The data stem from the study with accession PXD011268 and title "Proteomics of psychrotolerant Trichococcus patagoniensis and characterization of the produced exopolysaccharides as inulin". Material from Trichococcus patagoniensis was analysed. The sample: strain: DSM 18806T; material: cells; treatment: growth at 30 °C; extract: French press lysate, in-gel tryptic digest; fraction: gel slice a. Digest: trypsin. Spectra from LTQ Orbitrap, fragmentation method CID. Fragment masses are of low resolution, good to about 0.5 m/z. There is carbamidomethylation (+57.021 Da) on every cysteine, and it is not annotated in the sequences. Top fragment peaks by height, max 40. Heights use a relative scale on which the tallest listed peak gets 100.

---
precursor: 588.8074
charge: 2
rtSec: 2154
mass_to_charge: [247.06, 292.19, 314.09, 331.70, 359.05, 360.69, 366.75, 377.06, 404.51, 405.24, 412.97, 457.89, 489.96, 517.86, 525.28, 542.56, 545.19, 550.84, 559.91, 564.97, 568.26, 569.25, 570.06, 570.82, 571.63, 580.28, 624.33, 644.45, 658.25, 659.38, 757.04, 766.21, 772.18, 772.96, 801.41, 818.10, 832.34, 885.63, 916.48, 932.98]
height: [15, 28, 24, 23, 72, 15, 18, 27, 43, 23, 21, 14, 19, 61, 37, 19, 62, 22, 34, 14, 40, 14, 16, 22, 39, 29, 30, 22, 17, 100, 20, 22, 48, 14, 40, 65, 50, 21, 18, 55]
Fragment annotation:
  359.05 y3
  545.19 y4
  659.38 y5
  772.18 y6
  292.19 b3
  405.24 b4
  818.10 b7
  377.06 a4
Suggested sequence: GAYIINWDPK (99%)
Modifications: none; Chemical formula: C56H81N13O15; From protein: Valine--tRNA ligase (valS, A0A2T5IR62); Protein positions: 174-183; Species: Trichococcus patagoniensis; Precursor neutral mass: 1175.600 Da; Residues whose order the peaks leave open: G1-Y3, D8-K10